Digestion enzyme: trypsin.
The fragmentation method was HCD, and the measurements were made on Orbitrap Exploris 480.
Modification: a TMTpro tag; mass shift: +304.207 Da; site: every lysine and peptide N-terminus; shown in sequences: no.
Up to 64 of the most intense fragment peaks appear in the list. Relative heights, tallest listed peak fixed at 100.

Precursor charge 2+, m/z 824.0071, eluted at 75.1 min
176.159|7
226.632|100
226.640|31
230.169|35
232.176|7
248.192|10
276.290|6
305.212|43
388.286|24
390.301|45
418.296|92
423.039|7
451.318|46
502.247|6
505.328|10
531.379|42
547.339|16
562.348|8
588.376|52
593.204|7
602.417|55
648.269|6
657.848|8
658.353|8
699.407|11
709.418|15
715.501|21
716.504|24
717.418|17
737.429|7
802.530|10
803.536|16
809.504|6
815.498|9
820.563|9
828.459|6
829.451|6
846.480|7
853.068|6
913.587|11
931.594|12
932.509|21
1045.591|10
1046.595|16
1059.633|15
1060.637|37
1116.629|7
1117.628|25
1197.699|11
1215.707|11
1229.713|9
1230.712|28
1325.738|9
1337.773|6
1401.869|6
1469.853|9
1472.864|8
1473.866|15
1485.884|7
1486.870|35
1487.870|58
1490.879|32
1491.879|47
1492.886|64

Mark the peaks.
305.212 whole tag, 390.301 a1, 418.296 b1, 451.318 y1, 531.379 b2, 588.376 y2, 602.417 b3, 699.407 y3-18, 715.501 b4, 717.418 y3, 802.530 b5, 815.498 parent-17^2, 932.509 y5, 1045.591 y6, 1059.633 b7, 1116.629 y7, 1229.713 y8

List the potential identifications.
1. LLALSQEHK	0.99